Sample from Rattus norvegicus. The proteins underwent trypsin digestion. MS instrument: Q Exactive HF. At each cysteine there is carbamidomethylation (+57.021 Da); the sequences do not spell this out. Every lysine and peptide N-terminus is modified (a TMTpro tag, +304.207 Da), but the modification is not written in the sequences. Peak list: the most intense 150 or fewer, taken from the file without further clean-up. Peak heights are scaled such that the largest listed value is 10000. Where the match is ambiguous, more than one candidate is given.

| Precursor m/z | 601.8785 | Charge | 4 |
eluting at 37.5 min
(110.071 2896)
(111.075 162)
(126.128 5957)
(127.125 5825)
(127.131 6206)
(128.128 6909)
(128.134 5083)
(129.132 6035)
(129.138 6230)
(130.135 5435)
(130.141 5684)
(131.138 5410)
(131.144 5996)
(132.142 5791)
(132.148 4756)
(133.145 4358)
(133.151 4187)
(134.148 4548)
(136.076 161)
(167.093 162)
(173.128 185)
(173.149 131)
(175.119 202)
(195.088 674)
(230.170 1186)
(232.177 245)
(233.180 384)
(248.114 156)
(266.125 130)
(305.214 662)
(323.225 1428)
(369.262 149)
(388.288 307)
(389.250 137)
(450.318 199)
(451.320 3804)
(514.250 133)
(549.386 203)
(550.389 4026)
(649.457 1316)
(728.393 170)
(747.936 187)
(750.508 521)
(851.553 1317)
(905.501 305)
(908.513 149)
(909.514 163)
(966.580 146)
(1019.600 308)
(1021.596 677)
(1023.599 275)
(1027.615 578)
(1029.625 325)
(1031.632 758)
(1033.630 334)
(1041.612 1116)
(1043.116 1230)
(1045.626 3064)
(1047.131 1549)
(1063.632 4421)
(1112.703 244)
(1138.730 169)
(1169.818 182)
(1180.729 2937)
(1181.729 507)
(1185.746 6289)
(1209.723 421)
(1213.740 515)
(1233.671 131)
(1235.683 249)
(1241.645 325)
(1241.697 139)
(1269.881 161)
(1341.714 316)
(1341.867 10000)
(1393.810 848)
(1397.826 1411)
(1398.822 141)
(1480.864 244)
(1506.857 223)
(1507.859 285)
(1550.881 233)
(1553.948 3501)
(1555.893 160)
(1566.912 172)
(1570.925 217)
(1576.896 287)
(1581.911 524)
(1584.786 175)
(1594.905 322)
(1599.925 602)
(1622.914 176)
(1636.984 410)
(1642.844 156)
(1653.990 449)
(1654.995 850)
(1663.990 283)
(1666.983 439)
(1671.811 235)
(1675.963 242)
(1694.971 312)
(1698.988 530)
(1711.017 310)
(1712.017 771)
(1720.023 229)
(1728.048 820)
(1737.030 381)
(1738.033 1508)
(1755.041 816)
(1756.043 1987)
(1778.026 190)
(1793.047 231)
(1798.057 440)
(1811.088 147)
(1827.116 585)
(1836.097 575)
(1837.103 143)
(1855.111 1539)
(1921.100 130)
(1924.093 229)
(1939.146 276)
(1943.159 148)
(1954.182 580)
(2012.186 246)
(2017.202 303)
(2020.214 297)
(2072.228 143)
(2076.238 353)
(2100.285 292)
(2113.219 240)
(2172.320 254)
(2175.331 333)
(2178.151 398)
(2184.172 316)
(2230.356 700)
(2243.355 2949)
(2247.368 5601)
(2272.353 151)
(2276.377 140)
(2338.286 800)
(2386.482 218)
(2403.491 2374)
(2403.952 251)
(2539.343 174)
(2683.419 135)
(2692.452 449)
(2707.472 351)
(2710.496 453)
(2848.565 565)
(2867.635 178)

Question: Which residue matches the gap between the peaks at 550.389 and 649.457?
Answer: Gap of 99.068 observed, consistent with residue mass 99.068 for valine (V).

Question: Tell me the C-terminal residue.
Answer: Lysine, written K.

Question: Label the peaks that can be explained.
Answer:
mz,ion
451.32,y1
550.39,y2
649.46,y3
750.51,y4
851.55,y5
966.58,y6
1063.63,y7
1235.68,y9
369.26,b1^2
1169.82,b2
1341.87,b4
1553.95,b6
1655.00,b7
1756.04,b8
1855.11,b9
1954.18,b10
1045.63,y7-H2O
1636.98,b7-H2O
1738.03,b8-H2O
1728.05,a8
1827.12,a9
514.25,internal-PDTTV
305.21,intact tag
126.13,reporter ion
127.13,reporter ion
127.13,reporter ion
128.13,reporter ion
128.13,reporter ion
129.13,reporter ion
129.14,reporter ion
130.14,reporter ion
130.14,reporter ion
131.14,reporter ion
131.14,reporter ion
132.14,reporter ion
132.15,reporter ion
133.15,reporter ion
133.15,reporter ion
134.15,reporter ion

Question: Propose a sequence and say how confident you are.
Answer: KKGDPDTTVVK (99%)